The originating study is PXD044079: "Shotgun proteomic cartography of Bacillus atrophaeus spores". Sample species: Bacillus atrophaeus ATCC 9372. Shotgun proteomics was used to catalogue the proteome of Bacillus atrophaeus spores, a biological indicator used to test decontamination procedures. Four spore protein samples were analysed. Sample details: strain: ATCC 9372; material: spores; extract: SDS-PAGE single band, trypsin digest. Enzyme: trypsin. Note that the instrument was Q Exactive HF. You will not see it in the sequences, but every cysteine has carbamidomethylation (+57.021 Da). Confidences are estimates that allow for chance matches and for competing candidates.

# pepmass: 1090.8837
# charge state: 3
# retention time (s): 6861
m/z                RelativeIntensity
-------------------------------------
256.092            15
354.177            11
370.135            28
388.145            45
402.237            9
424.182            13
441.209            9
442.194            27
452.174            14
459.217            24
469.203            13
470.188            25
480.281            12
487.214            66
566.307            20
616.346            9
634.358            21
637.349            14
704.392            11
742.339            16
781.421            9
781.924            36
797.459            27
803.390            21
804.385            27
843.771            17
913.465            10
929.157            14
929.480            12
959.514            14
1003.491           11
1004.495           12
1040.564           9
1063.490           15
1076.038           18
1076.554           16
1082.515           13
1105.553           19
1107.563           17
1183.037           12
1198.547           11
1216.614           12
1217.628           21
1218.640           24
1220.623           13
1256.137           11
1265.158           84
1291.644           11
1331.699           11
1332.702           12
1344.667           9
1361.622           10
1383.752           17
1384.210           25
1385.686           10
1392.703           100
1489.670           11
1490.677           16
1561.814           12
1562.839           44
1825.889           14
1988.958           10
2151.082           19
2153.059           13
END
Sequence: DGTNVPGTPPLAPLDHYEQEVKDGFLYLGK, fairly confident
Modifications: none
Calculated monoisotopic mass: 3269.6245 Da
Mass error: +1.5 ppm
Share of listed intensity explained: 49%
Neutral mass: 3269.629 Da
Order not fixed by the main ion series: D1-N4, P6-T8, P10-A12, L14-D15, H16-V21, K22-D23, G24-L26, Y27-K30
Identified fragments: b3-H2O 256.092 | b4-H2O 370.135 | b4 388.145 | a5 459.217 | b5-H2O 469.203 | b5-NH3 470.188 | y4 480.281 | b5 487.214 | b8 742.339 | y7 797.459 | y15++ 913.465 | y9 1040.564 | y18++ 1076.038 | y21++ 1216.614 | b13 1217.628 | b13 isotope 1218.640 | y22-H2O++ 1256.137 | y22++ 1265.158 | y25-NH3++ 1384.210 | y25++ 1392.703 | y15 1825.889 | y18 2151.082